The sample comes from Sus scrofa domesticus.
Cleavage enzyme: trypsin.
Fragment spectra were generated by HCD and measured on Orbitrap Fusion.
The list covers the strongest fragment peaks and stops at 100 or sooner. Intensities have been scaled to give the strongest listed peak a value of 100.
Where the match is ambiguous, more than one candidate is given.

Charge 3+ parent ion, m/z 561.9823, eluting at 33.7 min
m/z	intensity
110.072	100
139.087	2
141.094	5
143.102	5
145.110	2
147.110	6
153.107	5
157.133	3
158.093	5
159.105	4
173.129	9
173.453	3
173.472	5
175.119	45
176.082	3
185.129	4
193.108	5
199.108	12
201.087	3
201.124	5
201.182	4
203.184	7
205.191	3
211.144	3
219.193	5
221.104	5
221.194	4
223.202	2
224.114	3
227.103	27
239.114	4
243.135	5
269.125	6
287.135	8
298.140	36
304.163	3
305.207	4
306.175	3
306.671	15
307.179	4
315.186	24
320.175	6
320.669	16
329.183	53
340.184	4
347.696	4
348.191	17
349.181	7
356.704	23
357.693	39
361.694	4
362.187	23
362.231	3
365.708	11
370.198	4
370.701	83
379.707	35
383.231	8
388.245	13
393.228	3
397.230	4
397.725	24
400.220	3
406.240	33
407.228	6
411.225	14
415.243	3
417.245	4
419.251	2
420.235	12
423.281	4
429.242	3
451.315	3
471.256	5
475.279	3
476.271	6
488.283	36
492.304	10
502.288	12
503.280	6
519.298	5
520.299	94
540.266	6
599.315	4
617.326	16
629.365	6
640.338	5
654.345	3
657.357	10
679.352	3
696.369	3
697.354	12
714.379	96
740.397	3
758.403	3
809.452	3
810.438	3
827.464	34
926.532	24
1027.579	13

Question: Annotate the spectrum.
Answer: y1 = 175.119 | y2 = 304.163 | y3 = 417.245 | y4 = 488.283 | y5 = 617.326 | y6 = 714.379 | y6 2+ = 357.693 | y7 = 827.464 | y8 = 926.532 | y9 = 1027.579 | b2 = 520.299 | b3 = 657.357 | b3 2+ = 329.183 | b4 = 758.403 | b4 2+ = 379.707 | b5 2+ = 429.242 | y1-NH3 = 158.093 | y2-NH3 = 287.135 | y3-NH3 = 400.220 | y4-NH3 = 471.256 | y5-H2O = 599.315 | y6-H2O = 696.369 | y6-NH3 = 697.354 | y6-NH3 2+ = 349.181 | y7-H2O = 809.452 | y7-NH3 = 810.438 | b2-H2O = 502.288 | b2-NH3 = 503.280 | b3-NH3 = 640.338 | b3-H2O 2+ = 320.175 | b3-NH3 2+ = 320.669 | b4-H2O = 740.397 | b4-H2O 2+ = 370.701 | b5-H2O 2+ = 420.235 | a2 = 492.304 | a3 = 629.365 | internal AL-CO = 157.133 | internal TV-CO = 173.129 | internal AL = 185.129 | internal PE-CO = 199.108 | internal EA = 201.087 | internal TV = 201.124 | internal LP = 211.144 | internal HT-H2O = 221.104 | internal PE = 227.103 | internal HT = 239.114 | internal LE = 243.135 | internal PEA = 298.140 | internal LPE = 340.184 | internal LPEA = 411.225 | internal PEALE = 540.266 | H immonium = 110.072

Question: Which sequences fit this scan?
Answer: (+304.21)-TNHTVLPEALER [99%]

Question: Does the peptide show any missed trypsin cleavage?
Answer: It has none.